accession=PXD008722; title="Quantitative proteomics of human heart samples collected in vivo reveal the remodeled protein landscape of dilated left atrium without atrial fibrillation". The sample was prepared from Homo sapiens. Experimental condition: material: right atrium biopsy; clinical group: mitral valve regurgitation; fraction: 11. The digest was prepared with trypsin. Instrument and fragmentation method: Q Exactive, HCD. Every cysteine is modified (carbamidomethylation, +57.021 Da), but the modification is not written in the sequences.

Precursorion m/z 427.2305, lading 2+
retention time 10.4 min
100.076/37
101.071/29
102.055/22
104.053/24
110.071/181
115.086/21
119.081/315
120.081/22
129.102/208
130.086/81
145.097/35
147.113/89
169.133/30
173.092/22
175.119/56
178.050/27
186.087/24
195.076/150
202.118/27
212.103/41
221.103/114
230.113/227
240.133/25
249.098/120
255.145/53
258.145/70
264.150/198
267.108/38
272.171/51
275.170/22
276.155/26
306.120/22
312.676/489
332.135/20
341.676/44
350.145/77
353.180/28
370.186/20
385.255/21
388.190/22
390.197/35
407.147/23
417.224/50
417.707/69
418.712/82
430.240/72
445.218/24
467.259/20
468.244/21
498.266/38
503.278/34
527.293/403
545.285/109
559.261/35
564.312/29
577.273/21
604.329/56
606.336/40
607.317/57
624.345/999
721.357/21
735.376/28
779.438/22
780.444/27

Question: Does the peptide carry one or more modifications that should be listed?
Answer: The answer is no.

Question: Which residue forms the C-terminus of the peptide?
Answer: Arginine, R.

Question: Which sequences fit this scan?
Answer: TQPPSAPR (99%)

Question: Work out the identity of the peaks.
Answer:
175.119: y1
272.171: y2
430.240: y4
527.293: y5
264.150: y5++
624.345: y6
312.676: y6++
230.113: b2
255.145: y2-NH3
606.336: y6-H2O
607.317: y6-NH3
735.376: y7-NH3
212.103: b2-H2O
202.118: a2
418.712: precursor-NH3++
353.180: int PPSA
101.071: Q immonium

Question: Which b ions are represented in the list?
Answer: b2.

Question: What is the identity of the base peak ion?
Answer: The peak at m/z 624.345 belongs to y6, i.e. the last 6 residues (PPSAPR), charge 1+.